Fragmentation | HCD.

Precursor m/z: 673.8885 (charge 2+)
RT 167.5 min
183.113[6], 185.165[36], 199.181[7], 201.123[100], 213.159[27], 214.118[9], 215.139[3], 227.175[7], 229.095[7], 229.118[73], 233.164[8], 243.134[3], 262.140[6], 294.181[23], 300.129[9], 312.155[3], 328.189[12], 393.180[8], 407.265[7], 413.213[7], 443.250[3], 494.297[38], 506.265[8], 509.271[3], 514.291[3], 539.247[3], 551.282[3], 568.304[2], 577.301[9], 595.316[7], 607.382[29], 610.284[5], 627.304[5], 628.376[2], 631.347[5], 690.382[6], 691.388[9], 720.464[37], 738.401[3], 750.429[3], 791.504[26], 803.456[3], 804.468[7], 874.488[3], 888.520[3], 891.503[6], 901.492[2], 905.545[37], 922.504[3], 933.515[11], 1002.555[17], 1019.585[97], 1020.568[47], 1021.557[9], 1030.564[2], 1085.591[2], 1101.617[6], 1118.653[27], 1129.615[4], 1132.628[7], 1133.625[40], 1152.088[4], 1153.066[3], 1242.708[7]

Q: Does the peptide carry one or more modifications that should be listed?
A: Yes. On the peptide: deamidation on N1.

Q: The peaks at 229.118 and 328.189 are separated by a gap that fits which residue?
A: It works out to 99.071, which fits valine (V) (residue mass 99.068).

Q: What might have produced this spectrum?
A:
#1 N(+0.98)LVNNALLSIFK (prob. 0.99)

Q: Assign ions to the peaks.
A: {"int(LV-28)": 185.165, "int(LL-28)": 199.181, "a2": 201.123, "int(LV)": 213.159, "int(VN)": 214.118, "int(LL)": 227.175, "int(NN)": 229.095, "b2": 229.118, "y2": 294.181, "int(NNA)": 300.129, "b3": 328.189, "y3": 407.265, "int(NNAL)": 413.213, "y4": 494.297, "b5-17": 539.247, "y5": 607.382, "b6-17": 610.284, "b6": 627.304, "y6": 720.464, "y7": 791.504, "y8-17": 888.520, "y8": 905.545, "b9-18": 922.504, "y9-17": 1002.555, "y9": 1019.585, "y10": 1118.653}

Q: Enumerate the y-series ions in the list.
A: y2, y3, y4, y5, y6, y7, y8, y9 and y10.